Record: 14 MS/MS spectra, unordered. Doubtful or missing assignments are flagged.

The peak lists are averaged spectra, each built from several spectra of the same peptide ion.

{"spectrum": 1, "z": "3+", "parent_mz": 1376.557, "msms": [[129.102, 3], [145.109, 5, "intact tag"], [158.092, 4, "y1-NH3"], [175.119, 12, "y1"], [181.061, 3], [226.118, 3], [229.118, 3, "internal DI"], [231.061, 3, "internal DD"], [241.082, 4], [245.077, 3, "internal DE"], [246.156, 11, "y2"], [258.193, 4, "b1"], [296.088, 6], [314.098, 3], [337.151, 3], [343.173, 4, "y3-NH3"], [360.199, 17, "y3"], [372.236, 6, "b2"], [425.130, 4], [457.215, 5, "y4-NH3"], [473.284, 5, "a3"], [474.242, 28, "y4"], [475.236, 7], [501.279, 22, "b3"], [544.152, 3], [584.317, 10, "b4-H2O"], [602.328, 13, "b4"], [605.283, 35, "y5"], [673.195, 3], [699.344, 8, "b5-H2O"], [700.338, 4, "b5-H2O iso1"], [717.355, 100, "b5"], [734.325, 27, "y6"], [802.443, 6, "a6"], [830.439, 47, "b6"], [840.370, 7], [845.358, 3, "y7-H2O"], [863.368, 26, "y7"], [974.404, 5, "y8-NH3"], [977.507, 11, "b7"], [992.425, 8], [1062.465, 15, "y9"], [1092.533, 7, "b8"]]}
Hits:
1) (itraq4)-INETDIFDDDGQNGVEFLDDES(ph)DEEAQEEMNNAR (0.90)
Explained intensity: 89%
Bonds covered: 16 of 33

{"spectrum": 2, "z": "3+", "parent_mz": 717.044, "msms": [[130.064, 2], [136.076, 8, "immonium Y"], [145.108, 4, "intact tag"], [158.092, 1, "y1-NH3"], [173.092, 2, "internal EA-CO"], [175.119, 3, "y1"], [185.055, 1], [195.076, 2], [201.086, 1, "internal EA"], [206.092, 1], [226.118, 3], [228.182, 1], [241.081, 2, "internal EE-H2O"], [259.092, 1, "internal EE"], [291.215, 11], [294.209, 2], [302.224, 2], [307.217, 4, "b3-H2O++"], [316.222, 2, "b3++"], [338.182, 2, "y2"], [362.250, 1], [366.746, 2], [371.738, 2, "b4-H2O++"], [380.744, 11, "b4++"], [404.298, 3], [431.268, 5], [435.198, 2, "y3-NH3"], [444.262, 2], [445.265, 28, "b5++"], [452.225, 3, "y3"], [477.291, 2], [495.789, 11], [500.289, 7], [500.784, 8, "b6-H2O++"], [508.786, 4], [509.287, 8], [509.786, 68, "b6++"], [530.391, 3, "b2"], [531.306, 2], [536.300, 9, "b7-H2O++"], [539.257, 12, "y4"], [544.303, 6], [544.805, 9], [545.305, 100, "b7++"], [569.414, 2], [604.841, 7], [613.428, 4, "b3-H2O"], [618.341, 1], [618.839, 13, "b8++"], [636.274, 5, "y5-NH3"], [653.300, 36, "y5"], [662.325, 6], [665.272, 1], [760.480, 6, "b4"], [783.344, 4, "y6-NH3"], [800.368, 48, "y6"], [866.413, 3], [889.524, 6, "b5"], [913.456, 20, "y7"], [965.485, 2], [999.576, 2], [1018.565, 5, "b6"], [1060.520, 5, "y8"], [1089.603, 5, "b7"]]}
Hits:
1) (itraq4)-K(itraq4)LTEEEAFLFNSNYR (0.99)
Explained intensity: 80%
Bonds covered: 13 of 14

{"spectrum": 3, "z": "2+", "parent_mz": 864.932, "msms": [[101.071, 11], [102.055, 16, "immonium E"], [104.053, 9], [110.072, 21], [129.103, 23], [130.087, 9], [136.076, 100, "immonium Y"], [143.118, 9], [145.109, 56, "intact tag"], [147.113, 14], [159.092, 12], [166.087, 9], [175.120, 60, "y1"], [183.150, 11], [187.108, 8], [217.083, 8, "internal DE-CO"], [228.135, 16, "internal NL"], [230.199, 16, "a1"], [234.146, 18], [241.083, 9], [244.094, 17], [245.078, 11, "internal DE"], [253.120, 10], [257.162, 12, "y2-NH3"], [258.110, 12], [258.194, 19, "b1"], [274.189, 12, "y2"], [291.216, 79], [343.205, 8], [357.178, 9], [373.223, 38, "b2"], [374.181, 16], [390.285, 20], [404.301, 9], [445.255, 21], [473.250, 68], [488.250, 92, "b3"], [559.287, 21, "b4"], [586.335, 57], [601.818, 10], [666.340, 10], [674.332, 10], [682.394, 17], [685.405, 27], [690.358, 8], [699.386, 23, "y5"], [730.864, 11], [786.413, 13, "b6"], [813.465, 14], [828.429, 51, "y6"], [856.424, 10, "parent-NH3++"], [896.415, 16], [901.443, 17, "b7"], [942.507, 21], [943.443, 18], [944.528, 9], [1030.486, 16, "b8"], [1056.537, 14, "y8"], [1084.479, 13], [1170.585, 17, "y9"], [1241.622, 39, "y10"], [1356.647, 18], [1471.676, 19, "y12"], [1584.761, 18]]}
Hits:
1) (itraq4)-LDDANLDEYYVVR (0.99)
Explained intensity: 50%
Bonds covered: 10 of 12

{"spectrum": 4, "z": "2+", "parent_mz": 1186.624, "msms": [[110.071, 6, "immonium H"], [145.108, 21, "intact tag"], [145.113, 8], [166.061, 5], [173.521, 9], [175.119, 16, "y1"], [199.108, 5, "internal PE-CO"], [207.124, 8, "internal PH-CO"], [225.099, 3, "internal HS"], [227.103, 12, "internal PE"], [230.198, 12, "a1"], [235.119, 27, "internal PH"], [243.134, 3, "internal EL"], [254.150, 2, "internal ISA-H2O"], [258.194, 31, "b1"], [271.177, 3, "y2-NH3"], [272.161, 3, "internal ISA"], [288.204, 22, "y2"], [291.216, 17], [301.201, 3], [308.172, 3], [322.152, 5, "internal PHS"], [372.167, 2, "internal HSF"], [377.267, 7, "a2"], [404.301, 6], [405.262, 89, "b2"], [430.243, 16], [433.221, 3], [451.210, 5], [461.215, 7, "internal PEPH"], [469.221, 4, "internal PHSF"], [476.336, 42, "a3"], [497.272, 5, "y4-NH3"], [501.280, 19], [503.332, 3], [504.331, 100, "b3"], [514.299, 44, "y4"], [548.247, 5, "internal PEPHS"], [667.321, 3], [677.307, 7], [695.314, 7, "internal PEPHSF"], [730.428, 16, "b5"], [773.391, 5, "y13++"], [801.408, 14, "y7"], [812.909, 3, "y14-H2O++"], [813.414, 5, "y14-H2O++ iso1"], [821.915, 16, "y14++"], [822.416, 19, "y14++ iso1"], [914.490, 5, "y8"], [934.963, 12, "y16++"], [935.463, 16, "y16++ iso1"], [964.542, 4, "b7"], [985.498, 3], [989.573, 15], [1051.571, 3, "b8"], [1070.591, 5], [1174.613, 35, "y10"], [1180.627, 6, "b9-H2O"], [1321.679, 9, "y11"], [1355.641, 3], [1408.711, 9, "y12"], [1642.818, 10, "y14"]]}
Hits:
1) (itraq4)-LFVPEPHSFPYISAEPELR (0.99)
Explained intensity: 83%
Bonds covered: 13 of 18

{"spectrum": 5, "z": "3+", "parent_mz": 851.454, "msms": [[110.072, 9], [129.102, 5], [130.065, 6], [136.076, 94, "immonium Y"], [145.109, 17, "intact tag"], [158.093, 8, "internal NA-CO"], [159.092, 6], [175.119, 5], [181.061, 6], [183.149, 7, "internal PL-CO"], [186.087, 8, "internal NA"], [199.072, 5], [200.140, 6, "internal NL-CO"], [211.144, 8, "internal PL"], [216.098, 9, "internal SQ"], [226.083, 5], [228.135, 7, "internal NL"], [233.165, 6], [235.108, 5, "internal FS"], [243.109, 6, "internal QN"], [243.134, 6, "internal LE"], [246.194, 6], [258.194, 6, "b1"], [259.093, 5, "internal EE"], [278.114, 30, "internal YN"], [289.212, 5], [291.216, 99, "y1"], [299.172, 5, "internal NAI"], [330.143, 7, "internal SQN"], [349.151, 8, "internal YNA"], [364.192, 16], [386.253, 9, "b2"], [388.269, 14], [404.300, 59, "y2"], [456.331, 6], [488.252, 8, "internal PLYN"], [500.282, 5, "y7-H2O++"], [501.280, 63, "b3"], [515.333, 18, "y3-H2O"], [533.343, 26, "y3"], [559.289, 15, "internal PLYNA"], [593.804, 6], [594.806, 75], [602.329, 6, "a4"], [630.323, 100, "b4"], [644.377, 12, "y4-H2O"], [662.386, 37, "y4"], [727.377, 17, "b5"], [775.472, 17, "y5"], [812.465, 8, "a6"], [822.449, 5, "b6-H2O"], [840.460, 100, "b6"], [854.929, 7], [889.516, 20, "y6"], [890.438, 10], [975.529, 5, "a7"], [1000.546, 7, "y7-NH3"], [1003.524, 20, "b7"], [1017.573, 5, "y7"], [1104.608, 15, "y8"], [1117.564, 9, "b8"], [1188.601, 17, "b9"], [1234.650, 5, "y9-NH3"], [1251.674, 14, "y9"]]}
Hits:
1) (itraq4)-LQDEPLYNAIFSQNLEEIK(itraq4) (0.99)
Explained intensity: 83%
Bonds covered: 18 of 18

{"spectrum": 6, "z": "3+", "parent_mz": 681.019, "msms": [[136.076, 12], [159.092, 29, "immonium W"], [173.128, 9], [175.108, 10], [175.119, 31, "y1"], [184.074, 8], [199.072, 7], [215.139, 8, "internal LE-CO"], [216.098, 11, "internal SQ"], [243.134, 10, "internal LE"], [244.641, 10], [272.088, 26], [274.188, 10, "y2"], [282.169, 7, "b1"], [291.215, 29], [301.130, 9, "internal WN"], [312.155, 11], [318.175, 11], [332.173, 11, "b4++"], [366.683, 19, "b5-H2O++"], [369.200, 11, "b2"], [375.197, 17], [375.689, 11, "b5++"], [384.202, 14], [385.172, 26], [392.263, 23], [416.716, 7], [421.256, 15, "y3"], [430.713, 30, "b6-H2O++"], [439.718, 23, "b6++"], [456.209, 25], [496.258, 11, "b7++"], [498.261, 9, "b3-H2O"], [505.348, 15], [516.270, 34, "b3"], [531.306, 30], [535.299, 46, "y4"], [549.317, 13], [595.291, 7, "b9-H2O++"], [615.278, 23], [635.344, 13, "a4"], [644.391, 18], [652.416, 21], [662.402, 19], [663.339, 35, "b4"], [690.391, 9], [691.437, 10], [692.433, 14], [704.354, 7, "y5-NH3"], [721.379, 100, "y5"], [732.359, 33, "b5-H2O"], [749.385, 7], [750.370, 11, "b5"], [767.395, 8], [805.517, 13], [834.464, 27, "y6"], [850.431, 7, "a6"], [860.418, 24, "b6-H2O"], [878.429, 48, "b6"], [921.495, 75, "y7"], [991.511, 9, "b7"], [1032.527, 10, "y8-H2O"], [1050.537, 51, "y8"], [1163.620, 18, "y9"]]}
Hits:
1) (itraq4)-HSFFSQLESLWNFVR (0.99)
Explained intensity: 65%
Bonds covered: 14 of 14
Taxon: Plasmodium falciparum

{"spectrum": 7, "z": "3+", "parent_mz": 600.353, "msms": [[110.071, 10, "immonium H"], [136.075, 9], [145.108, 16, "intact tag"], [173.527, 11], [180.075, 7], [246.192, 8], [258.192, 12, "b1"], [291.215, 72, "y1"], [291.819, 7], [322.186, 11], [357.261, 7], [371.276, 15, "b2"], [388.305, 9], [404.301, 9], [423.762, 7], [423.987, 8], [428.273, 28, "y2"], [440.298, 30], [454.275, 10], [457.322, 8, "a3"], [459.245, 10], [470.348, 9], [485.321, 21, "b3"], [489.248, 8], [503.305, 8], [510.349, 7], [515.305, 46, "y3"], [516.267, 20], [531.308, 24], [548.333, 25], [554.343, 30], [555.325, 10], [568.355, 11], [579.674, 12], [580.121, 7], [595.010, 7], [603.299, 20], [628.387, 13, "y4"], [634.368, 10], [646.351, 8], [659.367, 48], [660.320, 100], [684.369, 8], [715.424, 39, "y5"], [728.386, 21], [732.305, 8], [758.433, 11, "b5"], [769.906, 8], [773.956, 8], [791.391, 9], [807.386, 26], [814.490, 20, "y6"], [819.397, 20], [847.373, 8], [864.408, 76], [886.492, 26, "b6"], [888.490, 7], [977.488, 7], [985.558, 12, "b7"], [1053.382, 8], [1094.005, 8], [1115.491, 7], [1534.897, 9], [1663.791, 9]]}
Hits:
1) (itraq4)-ILNC(cam)LQVVSLSHK(itraq4) (0.99)
Explained intensity: 32%
Bonds covered: 11 of 12

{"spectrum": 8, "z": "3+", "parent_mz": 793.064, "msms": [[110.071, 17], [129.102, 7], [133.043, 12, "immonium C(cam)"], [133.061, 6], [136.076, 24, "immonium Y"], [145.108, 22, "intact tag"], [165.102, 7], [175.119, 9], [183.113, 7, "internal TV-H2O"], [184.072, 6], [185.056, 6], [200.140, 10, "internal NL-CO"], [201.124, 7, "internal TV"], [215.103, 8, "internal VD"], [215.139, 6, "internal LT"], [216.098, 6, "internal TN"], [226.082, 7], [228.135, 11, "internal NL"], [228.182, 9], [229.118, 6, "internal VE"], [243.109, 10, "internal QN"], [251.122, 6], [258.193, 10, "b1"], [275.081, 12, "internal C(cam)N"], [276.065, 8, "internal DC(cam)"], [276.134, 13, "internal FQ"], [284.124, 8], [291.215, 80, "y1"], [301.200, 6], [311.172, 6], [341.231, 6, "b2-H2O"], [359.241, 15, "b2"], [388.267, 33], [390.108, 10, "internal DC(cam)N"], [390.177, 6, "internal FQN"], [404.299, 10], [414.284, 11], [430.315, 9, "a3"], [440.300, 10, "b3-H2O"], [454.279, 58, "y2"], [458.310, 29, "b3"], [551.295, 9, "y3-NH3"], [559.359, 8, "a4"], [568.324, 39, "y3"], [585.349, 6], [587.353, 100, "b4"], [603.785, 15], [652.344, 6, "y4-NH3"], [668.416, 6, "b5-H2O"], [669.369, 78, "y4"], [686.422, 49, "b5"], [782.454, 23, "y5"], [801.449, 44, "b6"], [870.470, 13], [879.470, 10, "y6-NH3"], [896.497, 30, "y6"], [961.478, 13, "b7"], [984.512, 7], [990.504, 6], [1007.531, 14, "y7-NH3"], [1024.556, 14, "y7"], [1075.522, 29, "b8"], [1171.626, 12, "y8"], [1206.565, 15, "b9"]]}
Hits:
1) (itraq4)-LTVEVDC(cam)NMFQNLTNYK(itraq4) (0.99)
Explained intensity: 82%
Bonds covered: 16 of 16

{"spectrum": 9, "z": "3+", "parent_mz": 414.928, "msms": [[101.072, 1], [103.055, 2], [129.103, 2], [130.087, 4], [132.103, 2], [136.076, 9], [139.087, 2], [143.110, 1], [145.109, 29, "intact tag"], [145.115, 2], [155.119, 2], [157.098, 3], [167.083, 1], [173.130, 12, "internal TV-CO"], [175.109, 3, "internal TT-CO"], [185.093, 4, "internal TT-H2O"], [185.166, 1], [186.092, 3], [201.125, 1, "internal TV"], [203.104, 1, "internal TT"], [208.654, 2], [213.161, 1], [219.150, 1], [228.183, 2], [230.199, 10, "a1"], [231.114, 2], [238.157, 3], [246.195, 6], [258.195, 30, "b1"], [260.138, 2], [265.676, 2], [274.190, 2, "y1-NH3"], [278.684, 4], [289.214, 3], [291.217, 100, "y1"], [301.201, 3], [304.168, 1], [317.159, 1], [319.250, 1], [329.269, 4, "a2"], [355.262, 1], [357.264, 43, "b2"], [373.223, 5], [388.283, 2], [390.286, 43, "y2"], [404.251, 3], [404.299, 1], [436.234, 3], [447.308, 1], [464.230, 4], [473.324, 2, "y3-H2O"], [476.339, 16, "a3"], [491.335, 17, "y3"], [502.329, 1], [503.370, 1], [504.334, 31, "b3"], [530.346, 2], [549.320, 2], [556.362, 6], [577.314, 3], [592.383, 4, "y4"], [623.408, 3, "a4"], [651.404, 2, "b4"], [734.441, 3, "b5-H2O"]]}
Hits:
1) (itraq4)-IVFFTTVK(itraq4) (0.99)
Explained intensity: 77%
Bonds covered: 7 of 7
Taxon: Plasmodium falciparum

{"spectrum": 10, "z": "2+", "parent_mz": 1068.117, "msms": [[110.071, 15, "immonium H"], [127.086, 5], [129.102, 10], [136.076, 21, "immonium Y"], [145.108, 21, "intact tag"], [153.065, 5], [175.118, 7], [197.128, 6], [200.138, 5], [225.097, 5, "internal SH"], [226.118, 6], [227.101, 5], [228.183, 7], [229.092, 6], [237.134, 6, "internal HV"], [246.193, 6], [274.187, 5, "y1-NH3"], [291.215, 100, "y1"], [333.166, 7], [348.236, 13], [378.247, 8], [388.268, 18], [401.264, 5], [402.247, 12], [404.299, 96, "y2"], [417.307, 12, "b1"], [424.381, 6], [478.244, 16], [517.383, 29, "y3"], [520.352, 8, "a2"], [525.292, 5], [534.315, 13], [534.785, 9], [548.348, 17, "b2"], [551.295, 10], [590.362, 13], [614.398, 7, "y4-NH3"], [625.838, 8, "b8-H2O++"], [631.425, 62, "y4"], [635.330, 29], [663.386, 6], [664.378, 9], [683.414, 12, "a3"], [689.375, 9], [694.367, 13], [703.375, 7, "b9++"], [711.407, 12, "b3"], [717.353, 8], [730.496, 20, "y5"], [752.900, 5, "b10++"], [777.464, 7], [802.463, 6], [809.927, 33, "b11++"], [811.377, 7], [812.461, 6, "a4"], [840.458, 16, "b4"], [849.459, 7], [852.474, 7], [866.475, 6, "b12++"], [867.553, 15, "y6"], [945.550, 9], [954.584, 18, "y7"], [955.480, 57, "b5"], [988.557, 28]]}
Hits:
1) (itraq4)-K(itraq4)MYEDILSHVNILK(itraq4) (0.99)
Explained intensity: 64%
Bonds covered: 12 of 13

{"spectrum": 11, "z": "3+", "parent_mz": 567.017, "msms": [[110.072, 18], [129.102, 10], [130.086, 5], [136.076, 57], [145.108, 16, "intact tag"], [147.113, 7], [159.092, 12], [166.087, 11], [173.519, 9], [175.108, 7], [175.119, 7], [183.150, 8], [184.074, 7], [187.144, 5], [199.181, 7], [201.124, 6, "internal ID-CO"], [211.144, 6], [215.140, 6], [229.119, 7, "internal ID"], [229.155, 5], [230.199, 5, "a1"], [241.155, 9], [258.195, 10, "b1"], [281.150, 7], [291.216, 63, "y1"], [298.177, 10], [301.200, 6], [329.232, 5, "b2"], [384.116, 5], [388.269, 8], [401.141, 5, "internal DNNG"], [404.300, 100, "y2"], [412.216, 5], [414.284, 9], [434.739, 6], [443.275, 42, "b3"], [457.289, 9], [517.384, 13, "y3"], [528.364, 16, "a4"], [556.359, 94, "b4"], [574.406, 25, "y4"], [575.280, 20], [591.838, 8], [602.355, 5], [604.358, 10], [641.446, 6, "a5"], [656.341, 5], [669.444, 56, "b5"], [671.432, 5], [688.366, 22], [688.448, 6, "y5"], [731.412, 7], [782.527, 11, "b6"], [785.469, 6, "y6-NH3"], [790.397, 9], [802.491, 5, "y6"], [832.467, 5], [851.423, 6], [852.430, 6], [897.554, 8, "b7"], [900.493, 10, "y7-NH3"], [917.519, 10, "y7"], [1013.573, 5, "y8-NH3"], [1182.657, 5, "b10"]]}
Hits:
1) (itraq4)-IANLLIDNNGILK(itraq4) (0.99)
Explained intensity: 59%
Bonds covered: 12 of 12

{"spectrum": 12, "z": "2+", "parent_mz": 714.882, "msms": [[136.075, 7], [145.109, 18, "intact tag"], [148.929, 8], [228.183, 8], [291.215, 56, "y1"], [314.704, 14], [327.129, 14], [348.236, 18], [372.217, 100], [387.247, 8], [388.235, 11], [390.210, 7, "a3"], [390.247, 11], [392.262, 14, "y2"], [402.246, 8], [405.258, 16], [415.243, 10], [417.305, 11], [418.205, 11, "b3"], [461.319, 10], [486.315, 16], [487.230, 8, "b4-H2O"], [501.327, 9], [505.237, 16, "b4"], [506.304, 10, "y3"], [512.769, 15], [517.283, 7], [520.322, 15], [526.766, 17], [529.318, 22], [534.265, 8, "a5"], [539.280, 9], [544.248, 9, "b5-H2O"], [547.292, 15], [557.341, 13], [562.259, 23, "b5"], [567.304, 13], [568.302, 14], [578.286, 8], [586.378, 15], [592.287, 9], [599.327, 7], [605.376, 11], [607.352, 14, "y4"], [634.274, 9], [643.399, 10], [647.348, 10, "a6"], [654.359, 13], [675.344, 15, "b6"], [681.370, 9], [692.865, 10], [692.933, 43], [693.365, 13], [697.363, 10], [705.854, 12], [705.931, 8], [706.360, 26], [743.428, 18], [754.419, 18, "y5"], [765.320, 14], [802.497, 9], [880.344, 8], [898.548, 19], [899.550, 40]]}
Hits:
1) (itraq4)-GSESGIFTNTK(itraq4) (0.99)
Explained intensity: 24%
Bonds covered: 8 of 10

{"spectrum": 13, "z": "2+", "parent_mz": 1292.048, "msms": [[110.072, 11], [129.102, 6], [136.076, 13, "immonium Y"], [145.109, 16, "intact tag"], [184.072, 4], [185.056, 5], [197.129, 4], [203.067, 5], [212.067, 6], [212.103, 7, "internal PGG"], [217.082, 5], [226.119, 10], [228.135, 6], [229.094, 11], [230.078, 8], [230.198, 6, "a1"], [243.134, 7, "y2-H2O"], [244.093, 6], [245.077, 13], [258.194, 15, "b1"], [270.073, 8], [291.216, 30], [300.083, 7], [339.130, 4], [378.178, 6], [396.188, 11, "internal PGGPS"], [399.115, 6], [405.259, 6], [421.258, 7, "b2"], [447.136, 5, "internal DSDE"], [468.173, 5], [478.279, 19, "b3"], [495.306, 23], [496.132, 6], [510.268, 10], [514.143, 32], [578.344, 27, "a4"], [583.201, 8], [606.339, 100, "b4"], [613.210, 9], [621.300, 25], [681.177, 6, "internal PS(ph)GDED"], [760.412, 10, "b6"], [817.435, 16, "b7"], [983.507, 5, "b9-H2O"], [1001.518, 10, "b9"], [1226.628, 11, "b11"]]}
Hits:
1) (itraq4)-LYGQPGGPSPQPS(ph)GDEDVDSDEL (0.45)
2) (itraq4)-LYGQPGGPSPQPSGDEDVDS(ph)DEL (0.45)

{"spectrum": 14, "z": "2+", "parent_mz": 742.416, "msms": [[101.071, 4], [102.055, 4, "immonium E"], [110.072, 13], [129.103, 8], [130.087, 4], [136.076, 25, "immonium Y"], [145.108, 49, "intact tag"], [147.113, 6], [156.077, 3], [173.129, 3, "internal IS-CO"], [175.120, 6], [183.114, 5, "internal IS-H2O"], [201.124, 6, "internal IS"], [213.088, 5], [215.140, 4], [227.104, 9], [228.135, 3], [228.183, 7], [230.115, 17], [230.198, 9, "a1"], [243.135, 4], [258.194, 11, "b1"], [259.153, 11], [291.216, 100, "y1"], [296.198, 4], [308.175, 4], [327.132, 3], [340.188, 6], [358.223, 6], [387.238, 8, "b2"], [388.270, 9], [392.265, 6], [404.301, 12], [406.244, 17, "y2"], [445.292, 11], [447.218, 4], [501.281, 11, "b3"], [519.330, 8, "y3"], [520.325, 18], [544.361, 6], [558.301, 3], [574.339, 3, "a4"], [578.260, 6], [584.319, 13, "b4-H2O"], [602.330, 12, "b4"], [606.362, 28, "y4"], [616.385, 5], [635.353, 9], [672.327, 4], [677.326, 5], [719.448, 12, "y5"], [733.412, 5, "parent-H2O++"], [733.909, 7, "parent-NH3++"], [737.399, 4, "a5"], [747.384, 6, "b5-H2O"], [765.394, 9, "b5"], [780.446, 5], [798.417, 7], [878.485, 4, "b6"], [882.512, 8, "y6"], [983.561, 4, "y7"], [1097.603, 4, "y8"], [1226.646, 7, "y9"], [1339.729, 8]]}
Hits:
1) (itraq4)-IENTYISIDK(itraq4) (0.99)
Explained intensity: 61%
Bonds covered: 9 of 9

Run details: Organism: Plasmodium falciparum. Peptides were fragmented with HCD.